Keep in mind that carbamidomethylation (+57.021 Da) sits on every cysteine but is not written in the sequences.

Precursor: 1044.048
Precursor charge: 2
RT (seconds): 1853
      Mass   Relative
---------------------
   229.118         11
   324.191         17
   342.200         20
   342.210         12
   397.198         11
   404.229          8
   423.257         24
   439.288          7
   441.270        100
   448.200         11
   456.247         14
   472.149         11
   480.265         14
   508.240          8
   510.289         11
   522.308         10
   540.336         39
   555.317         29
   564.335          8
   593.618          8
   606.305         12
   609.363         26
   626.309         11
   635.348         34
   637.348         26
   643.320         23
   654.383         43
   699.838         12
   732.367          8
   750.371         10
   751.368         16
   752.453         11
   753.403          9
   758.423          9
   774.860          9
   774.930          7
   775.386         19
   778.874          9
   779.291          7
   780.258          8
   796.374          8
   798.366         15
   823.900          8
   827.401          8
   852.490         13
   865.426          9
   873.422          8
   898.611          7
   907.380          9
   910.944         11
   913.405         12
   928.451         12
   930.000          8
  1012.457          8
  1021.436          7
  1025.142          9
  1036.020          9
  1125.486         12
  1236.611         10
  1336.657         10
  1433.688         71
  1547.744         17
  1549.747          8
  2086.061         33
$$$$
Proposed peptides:
1. EVLVVNPTGSNQVDPDYLK: 0.90
Modified residues: none
Monoisotopic mass: 2086.0582 Da
Explained intensity: 46%
Bond coverage: 10 of 18
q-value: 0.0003
Observed mass: 2086.081 Da
Residues the ladder does not order: E1-V2, G9-V13, P15-D16, Y17-K19
Assignments: 423.26 [y3], 635.35 [y5], 750.37 [y6], 1336.66 [y12], 1433.69 [y13], 1547.74 [y14], 823.90 [y15^2], 873.42 [y16^2], 229.12 [b2], 342.20 [b3], 441.27 [b4], 540.34 [b5], 654.38 [b6], 852.49 [b8], 732.37 [y6-H2O], 324.19 [b3-H2O], 637.35 [b6-NH3]

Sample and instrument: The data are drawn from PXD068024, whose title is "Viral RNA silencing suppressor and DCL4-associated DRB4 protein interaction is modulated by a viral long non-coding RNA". Sample organism: Nicotiana benthamiana. Sample conditions: material: leaf; treatment: TurboID-EYFP-p14 (bait); extract: streptavidin enrichment of biotinylated proteins; dose: 200 µM biotin; time: 40 h post-infiltration plus 6 h biotin; method: timsTOF Pro 2, DDA. Digestion enzyme: trypsin.